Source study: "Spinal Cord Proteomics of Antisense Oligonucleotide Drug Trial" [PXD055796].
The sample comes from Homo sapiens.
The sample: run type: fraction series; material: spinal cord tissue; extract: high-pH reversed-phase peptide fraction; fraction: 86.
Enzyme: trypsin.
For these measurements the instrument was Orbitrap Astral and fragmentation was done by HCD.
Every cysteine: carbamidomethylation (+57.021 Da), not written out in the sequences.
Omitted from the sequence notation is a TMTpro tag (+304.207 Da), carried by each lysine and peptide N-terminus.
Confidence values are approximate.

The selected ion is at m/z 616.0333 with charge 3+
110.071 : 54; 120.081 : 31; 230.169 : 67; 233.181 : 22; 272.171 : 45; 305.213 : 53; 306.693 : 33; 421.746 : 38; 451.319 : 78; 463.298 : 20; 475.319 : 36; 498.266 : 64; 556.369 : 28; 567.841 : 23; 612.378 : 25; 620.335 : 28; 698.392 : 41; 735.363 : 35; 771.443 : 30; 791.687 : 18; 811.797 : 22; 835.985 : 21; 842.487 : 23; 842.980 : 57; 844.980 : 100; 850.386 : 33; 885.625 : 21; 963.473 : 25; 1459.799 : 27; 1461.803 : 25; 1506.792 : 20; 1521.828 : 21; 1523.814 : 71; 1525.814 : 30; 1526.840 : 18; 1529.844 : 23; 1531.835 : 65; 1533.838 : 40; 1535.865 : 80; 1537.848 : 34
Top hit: WEDDLKK
Estimated confidence: confident
Competing matches: nothing close
Chemical formula: C66[13C]21H139N13[15N]6O23
Matched intensity: 22%
Bond coverage: 5 of 6
Protein match: Protein phosphatase 1 regulatory subunit 12A (PPP1R12A, O14974)
Location: 533-539
Species: Homo sapiens
Observed mass: 1845.078 Da
Fragment annotation:
305.21,whole tag
451.32,y1
463.30,a1
556.37,y4++
620.34,b2
698.39,b6++
735.36,b3
850.39,b4
963.47,b5